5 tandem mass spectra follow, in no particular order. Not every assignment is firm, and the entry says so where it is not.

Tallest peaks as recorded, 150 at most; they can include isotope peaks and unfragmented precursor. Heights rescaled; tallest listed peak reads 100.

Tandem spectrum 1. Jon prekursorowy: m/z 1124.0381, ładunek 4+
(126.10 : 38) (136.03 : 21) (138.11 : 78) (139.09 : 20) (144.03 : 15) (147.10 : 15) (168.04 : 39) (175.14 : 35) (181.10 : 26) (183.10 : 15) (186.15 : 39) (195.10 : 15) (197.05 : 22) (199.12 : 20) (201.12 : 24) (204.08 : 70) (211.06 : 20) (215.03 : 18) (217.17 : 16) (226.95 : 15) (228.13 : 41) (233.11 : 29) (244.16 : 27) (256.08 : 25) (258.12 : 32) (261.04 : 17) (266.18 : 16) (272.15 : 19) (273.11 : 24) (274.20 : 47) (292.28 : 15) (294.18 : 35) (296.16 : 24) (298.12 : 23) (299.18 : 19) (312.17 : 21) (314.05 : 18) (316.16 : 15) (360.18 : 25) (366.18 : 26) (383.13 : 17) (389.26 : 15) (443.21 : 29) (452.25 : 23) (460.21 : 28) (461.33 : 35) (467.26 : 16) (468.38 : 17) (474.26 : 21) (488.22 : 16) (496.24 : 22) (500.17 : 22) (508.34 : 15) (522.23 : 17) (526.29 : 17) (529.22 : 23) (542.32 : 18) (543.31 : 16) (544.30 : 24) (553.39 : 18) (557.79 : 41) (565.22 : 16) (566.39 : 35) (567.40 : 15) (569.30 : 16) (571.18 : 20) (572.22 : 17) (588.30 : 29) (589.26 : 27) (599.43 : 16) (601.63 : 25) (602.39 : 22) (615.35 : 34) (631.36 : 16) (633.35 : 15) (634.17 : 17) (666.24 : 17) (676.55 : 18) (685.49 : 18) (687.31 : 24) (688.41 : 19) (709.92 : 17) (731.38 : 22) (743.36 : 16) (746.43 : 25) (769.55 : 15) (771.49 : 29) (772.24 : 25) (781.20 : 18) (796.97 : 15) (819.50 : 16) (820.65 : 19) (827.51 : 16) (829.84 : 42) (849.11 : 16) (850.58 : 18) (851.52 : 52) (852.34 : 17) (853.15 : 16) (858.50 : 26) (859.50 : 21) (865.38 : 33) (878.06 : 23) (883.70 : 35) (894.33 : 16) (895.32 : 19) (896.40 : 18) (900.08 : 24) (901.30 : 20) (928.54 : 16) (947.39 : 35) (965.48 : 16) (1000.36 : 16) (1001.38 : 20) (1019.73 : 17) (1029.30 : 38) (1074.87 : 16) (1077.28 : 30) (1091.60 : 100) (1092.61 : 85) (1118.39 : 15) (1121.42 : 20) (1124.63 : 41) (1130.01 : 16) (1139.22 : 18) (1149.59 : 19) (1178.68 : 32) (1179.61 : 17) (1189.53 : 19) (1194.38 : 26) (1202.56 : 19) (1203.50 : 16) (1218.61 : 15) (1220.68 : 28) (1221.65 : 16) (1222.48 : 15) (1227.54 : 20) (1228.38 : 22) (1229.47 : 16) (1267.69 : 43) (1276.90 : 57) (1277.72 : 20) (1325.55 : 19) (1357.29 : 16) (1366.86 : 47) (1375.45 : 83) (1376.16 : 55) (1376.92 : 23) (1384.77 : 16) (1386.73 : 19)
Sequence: LNCEQPYVTTAIISIPTPPVTTPEGDDRPES[Phospho]PEYSGGNIVR - 95%
Neutral mass: 4492.123 Da; Order not fixed by the main ion series: L1-N2, C3-E4, P6-V8, T9-T17, P19-V20, T21-S31, P32-E33, Y34-S35, G36-I39
Fragment ions: {"136.03": "Y immonium", "175.14": "y1", "228.13": "b2", "274.20": "y2", "443.21": "b4-NH3", "460.21": "b4", "571.18": "b5-NH3", "588.30": "b5", "615.35": "y6", "851.52": "y23^3+", "865.38": "y8", "883.70": "y24^3+", "947.39": "b8", "1091.60": "y10", "1092.61": "y10 isotope", "1178.68": "y21^2+", "1202.56": "b11-H2O", "1276.90": "y23^2+", "1375.45": "y25^2+ or y26-H3PO4^2+"}

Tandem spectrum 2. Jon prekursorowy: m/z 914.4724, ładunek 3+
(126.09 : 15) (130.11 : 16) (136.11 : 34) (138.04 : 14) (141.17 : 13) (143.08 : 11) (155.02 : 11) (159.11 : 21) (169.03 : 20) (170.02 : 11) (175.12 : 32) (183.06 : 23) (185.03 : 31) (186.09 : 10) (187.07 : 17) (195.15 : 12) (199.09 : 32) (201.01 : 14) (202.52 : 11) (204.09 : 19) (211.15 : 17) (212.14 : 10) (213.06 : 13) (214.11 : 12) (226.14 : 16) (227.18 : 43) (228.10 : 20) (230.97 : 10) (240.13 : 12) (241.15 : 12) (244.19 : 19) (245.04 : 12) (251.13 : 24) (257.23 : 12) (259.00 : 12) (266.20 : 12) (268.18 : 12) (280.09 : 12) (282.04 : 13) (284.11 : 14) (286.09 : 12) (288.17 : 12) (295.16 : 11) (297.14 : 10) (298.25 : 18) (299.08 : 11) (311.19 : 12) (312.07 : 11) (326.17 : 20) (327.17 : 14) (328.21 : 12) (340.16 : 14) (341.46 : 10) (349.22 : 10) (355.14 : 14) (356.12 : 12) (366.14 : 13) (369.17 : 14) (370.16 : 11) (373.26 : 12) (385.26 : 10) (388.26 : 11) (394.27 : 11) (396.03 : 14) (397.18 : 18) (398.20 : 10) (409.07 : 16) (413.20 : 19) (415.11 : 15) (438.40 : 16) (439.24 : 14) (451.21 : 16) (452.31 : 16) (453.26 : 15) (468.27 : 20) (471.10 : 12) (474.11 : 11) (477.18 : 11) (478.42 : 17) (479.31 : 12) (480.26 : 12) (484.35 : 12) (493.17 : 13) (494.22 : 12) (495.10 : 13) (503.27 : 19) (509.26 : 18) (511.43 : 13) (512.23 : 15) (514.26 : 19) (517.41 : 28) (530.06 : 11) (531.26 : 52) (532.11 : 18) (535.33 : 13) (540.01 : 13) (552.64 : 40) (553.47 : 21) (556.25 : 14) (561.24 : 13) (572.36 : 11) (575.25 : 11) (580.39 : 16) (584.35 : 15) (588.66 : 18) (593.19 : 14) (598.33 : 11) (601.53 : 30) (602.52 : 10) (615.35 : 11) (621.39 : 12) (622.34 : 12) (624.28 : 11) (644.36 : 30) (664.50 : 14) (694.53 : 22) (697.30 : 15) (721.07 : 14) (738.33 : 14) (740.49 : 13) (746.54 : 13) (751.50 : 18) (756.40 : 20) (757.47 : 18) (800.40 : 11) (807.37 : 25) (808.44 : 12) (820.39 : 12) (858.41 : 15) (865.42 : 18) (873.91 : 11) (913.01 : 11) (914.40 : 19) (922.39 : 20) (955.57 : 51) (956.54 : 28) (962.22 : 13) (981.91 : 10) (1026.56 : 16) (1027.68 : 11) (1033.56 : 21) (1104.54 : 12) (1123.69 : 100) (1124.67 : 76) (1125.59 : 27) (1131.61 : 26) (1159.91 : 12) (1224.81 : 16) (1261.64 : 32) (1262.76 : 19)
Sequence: unidentified
Neutral mass: 2740.395 Da

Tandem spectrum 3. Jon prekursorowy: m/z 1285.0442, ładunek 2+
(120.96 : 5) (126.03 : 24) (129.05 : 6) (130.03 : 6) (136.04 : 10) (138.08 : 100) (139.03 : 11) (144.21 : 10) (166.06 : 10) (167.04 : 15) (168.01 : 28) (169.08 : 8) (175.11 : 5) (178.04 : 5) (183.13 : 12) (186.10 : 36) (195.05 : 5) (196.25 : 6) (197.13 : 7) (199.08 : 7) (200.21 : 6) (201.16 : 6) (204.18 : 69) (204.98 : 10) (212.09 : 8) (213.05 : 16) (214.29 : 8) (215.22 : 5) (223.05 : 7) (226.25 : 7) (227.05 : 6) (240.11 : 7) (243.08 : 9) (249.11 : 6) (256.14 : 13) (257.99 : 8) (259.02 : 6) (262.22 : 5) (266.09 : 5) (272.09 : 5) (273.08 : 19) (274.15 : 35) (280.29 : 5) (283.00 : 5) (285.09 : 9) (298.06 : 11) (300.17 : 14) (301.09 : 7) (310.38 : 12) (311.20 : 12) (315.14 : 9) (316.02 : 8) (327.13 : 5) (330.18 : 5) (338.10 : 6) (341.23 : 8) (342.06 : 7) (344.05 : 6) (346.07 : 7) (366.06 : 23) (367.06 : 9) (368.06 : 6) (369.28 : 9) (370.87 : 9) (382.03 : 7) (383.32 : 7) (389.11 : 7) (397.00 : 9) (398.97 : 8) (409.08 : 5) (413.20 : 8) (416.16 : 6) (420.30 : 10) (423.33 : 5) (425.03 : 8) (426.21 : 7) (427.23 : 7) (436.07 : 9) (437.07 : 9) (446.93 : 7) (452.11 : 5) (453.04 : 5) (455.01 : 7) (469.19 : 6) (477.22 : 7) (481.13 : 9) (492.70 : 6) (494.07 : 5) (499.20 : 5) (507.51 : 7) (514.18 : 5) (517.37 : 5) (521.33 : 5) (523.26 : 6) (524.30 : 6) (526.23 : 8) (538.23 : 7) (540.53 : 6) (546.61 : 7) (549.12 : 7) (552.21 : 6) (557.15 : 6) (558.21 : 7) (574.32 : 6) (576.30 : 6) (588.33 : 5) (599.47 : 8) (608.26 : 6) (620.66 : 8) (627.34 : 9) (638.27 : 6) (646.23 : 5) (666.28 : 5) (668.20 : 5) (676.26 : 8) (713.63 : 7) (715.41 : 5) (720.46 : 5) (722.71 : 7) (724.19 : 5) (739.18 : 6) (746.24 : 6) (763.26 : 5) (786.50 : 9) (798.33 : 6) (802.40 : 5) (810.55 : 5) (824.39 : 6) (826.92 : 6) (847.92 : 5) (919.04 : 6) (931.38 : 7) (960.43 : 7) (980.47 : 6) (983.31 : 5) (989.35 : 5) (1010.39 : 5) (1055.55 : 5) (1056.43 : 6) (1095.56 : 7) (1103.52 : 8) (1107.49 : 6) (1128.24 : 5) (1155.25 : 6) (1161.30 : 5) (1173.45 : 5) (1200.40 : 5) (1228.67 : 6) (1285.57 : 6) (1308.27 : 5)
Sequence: unknown
Neutral mass: 2568.074 Da

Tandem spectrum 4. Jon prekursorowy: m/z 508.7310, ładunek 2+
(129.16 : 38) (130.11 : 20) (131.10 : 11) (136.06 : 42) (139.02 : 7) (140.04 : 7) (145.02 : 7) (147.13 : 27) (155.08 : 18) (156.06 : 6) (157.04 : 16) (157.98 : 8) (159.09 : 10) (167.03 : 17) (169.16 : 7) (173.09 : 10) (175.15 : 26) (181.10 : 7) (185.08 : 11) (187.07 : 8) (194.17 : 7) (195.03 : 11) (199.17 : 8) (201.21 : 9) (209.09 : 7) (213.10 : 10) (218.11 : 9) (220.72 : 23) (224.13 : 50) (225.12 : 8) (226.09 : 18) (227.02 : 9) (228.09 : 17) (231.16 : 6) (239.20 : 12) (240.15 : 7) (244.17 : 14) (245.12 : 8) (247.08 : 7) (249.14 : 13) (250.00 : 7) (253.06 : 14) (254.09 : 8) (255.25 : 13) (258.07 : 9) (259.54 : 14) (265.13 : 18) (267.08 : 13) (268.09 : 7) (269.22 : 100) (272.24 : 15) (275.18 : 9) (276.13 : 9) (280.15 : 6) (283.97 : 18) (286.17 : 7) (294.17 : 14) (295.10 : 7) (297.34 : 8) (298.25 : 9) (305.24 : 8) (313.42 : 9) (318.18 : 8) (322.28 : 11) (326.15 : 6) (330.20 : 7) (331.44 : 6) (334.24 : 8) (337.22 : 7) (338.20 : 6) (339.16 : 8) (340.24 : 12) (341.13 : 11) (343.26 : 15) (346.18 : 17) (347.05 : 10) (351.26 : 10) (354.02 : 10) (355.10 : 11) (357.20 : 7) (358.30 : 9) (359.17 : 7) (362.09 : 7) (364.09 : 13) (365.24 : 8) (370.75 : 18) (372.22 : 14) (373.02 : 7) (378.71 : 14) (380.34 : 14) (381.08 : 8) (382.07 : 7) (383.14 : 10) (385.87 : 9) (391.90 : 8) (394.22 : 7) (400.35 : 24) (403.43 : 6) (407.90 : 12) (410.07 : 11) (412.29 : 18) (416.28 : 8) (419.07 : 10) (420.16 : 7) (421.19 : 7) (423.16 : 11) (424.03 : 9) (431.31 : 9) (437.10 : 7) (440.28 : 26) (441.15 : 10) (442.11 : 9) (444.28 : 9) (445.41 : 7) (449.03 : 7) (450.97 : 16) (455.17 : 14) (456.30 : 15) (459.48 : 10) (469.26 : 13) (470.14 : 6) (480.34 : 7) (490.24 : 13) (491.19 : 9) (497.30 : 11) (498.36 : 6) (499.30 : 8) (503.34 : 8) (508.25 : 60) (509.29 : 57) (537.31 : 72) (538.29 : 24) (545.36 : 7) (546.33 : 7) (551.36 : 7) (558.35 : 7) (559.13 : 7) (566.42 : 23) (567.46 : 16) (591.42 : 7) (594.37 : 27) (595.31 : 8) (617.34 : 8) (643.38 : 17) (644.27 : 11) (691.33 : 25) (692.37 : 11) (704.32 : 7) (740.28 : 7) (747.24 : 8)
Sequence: SAS[Phospho]PGPPPAR - 95%
Neutral mass: 1015.447 Da; Order not fixed by the main ion series: S1-A2, P8-A9
Fragment ions: {"159.09": "b2", "175.15": "y1", "228.09": "b3-H3PO4", "269.22": "y5^2+", "343.26": "y3", "423.16": "b4", "440.28": "y4", "441.15": "y4 isotope", "537.31": "y5", "538.29": "y5 isotope", "594.37": "y6", "595.31": "y6 isotope", "691.33": "y7", "692.37": "y7 isotope"}

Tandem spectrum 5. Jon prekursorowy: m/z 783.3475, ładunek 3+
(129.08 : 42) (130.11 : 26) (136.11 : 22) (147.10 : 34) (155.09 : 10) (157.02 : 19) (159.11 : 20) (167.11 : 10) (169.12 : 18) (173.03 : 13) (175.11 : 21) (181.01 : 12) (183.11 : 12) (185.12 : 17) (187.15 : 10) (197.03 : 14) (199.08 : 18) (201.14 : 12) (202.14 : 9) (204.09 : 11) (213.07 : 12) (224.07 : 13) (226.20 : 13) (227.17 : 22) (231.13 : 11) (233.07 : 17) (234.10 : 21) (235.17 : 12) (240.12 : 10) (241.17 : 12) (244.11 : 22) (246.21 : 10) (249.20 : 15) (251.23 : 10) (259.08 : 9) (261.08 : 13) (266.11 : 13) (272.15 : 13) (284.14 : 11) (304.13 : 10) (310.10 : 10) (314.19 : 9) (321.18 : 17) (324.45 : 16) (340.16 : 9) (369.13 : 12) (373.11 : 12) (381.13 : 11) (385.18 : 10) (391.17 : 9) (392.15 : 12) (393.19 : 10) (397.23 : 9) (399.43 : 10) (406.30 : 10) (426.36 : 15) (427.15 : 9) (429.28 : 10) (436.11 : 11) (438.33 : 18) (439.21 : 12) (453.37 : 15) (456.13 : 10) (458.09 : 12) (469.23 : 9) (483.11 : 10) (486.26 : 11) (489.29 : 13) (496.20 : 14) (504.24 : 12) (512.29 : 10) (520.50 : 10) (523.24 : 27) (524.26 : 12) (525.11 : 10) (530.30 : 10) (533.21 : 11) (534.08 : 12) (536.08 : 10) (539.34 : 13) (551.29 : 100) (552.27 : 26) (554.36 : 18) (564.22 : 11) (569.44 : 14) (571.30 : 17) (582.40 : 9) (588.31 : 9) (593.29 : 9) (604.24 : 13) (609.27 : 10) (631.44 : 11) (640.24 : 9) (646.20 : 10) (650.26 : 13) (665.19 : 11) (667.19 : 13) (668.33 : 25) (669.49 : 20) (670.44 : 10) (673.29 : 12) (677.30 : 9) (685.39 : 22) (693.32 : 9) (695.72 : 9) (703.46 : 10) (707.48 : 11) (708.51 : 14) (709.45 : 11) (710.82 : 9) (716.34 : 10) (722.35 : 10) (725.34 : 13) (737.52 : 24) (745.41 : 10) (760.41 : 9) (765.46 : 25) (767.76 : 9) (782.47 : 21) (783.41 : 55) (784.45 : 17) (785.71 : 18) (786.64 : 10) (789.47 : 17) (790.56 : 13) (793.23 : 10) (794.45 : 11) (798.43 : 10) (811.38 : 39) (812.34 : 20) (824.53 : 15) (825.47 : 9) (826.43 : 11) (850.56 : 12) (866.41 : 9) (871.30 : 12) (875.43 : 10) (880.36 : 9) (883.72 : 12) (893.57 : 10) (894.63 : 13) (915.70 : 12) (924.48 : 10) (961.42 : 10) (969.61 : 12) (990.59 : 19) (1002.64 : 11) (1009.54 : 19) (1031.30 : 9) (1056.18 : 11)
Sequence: no reliable match
Neutral mass: 2347.021 Da

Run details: Species: Mus musculus. Instrument | Orbitrap Fusion Lumos. Fragment m/z values are accurate only to about 0.5.